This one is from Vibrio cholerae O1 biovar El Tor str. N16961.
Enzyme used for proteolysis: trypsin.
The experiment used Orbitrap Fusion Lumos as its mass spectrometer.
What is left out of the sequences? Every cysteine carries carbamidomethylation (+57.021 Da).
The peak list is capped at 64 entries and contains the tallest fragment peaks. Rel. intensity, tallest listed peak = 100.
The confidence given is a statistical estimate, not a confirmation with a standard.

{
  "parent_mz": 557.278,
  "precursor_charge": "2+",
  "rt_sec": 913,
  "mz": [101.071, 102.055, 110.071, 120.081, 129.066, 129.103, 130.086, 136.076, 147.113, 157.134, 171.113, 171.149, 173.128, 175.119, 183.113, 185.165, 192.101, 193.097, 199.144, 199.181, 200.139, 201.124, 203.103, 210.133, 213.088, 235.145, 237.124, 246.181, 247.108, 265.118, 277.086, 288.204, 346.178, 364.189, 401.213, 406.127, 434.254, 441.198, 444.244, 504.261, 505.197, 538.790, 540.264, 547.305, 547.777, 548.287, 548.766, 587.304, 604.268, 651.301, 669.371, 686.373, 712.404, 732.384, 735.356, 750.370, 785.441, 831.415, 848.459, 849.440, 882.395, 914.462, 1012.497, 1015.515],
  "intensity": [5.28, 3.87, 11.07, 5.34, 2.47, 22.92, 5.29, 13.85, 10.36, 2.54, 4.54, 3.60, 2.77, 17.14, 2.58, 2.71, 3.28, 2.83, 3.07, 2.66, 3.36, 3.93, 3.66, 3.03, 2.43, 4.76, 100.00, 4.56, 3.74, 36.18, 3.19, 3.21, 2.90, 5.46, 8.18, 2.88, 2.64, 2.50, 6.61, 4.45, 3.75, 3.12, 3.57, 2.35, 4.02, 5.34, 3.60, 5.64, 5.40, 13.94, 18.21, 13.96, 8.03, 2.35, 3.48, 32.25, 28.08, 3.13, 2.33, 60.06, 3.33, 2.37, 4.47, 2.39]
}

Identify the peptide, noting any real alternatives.
TYVVM(ox)EEVK [99%]

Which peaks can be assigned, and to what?
102.055 imm(E), 129.103 y1-H2O, 130.086 y1-NH3, 136.076 imm(Y), 147.113 y1, 171.149 VV-CO internal, 199.144 VV internal, 237.124 a2, 246.181 y2, 247.108 b2-H2O, 265.118 b2, 277.086 M(ox)E internal, 346.178 b3-H2O, 364.189 b3, 406.127 M(ox)EE internal, 505.197 VM(ox)EE internal, 548.766 p-NH3²⁺, 587.304 y5-CH4SO, 651.301 y5, 686.373 y6-CH4SO, 750.370 y6, 785.441 y7-CH4SO, 849.440 y7, 1012.497 y8